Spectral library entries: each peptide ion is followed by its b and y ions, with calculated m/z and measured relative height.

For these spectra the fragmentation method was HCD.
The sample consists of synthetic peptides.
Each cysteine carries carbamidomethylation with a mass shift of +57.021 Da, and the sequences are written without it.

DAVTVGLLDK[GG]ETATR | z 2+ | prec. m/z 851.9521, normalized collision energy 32
175.119	5	y1
187.071	24	b2
276.167	4	y2
286.140	23	b3
347.204	6	y3
387.187	26	b4
448.251	11	y4
467.733	1	y7++
486.256	2	b5
524.275	5	y8++
543.277	7	b6
577.294	9	y5
580.817	3	y9++
609.328	8	y10++
656.361	2	b7
658.862	6	y11++
709.386	5	y12++
758.920	2	y13++
819.432	26	y6
934.459	36	y7
1047.543	39	y8
1160.627	18	y9
1217.648	100	y10
1316.717	25	y11
1417.765	25	y12

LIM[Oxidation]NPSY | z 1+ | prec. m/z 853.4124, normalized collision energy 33
182.081	2	y1
227.175	24	b2
269.113	16	y2
366.166	100	y3
374.211	59	b3
480.209	22	y4
488.254	17	b4
585.307	2	b5
627.244	6	y5
672.339	2	b6

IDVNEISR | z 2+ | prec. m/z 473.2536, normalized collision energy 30
175.119	52	y1
229.118	46	b2
262.151	19	y2
328.187	4	b3
359.198	6	y6++
375.235	20	y3
504.278	26	y4
571.272	2	b5
618.321	80	y5
717.389	89	y6
832.416	100	y7

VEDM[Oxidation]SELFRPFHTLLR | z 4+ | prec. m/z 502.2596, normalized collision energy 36
175.119	21	y1
229.118	13	b2
288.203	6	y2
320.200	5	y5++
344.145	4	b3
401.287	9	y3
442.261	6	y7++
502.335	32	y4
505.953	2	y12+++
520.312	17	y8++
593.846	44	y9++
639.394	9	y5
650.388	80	y10++
714.909	52	y11++
758.425	100	y12++
786.462	5	y6
831.943	3	y13++
883.515	28	y7

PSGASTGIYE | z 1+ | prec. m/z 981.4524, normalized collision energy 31
185.092	11	b2
242.114	32	b3
311.124	47	y2
313.151	100	b4
400.183	43	b5
481.229	2	y4
501.230	13	b6
558.252	56	b7
582.277	8	y5
669.309	6	y6
671.336	63	b8
797.368	2	y8
834.399	19	b9
884.400	2	y9